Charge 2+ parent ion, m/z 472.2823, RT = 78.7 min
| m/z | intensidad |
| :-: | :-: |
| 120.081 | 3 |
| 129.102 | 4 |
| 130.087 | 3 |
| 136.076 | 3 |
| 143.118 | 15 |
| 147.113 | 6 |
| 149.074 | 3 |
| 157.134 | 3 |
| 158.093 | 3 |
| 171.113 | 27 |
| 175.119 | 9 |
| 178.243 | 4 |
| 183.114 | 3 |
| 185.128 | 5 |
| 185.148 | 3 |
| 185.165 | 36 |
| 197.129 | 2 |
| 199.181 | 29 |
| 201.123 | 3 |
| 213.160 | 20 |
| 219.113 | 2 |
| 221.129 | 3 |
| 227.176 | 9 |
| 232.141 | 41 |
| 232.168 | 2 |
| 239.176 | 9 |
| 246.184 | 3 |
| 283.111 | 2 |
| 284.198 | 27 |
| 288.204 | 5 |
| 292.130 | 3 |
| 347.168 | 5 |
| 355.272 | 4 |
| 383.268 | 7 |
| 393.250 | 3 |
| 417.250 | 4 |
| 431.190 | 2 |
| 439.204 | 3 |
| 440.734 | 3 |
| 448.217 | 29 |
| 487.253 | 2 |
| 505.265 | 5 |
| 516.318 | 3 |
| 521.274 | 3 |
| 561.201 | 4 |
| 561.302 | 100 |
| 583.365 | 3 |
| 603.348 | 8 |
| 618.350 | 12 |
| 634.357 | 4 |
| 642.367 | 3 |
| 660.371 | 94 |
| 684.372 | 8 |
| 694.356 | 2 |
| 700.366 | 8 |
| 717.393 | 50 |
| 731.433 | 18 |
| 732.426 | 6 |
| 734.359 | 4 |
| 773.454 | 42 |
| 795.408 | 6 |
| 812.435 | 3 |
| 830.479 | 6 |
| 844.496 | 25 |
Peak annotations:
- 175.119: y1 +R
- 232.141: y2 +G
- 347.168: y3 +D
- 448.217: y4 +T
- 561.302: y5 +I
- 660.371: y6 +V
- 773.454: y7 +I
- 844.496: y8 +A
- 171.113: b2 +VA
- 284.198: b3 +I
- 383.268: b4 +V
- 158.093: y1-NH3
- 431.190: y4-NH3
- 143.118: a2
- 355.272: a4
- 157.134: internal-AI-CO
- 185.128: internal-AI
- 185.165: internal-IV-CO
- 213.160: internal-IV
Proposed peptide: VAIVITDGR
Probability correct: 0.99
Next best: none
Precursor error: +0.2 ppm | Intensity explained: 64% | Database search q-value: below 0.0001 | Observed mass: 942.550 Da

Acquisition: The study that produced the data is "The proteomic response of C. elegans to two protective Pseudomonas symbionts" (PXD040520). The sample under study is from Caenorhabditis elegans. The sample: material: whole body; genotype: wild type; treatment: Pseudomonas lurida MYb11; time: 12 h post L4 (young adult); medium: peptone-free medium plates. The peptides come from proteins digested with trypsin. How were the spectra acquired? On Orbitrap Fusion Lumos, using HCD.